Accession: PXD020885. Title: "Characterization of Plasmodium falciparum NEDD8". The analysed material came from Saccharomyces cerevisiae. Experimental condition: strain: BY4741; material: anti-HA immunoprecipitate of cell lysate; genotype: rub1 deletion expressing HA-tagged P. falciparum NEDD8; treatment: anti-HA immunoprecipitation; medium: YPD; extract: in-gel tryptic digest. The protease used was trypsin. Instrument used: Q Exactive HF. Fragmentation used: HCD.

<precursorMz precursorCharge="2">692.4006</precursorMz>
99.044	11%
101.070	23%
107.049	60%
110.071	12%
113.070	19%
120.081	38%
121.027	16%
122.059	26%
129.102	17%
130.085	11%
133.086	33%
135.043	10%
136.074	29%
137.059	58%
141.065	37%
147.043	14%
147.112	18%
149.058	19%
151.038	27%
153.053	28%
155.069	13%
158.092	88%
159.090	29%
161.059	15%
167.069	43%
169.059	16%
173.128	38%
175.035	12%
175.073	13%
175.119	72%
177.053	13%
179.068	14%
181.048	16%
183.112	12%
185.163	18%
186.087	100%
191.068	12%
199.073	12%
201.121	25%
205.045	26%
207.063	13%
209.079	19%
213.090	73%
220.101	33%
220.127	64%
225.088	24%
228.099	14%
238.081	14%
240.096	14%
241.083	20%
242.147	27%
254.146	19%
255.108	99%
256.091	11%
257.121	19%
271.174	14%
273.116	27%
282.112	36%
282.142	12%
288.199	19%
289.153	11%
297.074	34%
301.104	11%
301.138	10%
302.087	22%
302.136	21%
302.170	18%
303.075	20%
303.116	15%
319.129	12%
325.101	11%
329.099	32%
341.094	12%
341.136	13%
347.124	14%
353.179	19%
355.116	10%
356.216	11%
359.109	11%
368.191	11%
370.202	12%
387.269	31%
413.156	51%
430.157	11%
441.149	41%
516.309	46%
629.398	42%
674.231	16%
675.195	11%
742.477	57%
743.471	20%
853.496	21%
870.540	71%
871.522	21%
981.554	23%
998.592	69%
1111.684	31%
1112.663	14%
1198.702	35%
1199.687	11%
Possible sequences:
* NASLQQLIEVLR	high
Molecular formula: C60H106N18O19
Matched intensity: 35%
Cleavages seen: 10 of 11
Protein's organism: Saccharomyces cerevisiae
Neutral mass: 1382.787 Da
Cleavage: one end was not made by the enzyme
Residues the ladder does not order: N1-A2
Matched peaks: Imm-Q (101.070) | a2 (158.092) | b2-NH3 (169.059) | y1 (175.119) | b2 (186.087) | b3-H2O (255.108) | b3-NH3 (256.091) | y2-NH3 (271.174) | b3 (273.116) | y2 (288.199) | int LIE (356.216) | b4-H2O (368.191) | y3 (387.269) | y4 (516.309) | y5 (629.398) | y6 (742.477) | y7-NH3 (853.496) | y7 (870.540) | y8-NH3 (981.554) | y8 (998.592) | y9 (1111.684) | y10 (1198.702)